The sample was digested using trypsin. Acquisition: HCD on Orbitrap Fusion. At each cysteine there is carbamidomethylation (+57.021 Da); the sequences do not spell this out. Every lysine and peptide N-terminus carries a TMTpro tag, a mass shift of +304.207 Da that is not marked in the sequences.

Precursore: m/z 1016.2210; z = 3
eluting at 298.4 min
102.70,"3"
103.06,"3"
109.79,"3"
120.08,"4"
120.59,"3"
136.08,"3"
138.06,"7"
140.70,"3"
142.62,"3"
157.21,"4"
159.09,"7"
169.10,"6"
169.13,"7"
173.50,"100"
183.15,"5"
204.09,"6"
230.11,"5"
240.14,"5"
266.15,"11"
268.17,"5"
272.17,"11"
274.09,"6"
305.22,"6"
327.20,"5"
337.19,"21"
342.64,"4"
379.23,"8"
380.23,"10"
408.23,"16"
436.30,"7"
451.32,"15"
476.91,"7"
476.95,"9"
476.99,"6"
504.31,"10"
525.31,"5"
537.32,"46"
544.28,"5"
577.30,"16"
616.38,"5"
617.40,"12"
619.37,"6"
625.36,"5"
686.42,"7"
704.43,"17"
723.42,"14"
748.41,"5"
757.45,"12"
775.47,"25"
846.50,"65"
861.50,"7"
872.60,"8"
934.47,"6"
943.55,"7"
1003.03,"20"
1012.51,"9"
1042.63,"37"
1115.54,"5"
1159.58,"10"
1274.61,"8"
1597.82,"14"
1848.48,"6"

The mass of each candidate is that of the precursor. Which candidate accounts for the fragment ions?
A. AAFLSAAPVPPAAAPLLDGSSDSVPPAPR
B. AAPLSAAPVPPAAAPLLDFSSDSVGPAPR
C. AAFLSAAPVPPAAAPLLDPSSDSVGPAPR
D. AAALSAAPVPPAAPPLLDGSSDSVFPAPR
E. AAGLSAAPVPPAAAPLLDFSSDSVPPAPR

E, namely AAGLSAAPVPPAAAPLLDFSSDSVPPAPR.

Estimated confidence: 0.99
Assigned peaks: 120.08 immonium F; 169.10 int(AP); 230.11 int(SAA); 240.14 int(AAP); 266.15 int(PPA); 268.17 int(APV); 272.17 y2; 305.22 tag ion; 337.19 int(PPAA); 408.23 int(PPAAA); 504.31 b3; 537.32 y5; 617.40 b4; 686.42 b5-18; 704.43 b5; 723.42 y7; 757.45 b6-18; 775.47 b6; 846.50 b7; 943.55 b8; 1003.03 y20^2; 1012.51 y10; 1042.63 b9; 1159.58 y11; 1274.61 y12; 1597.82 y15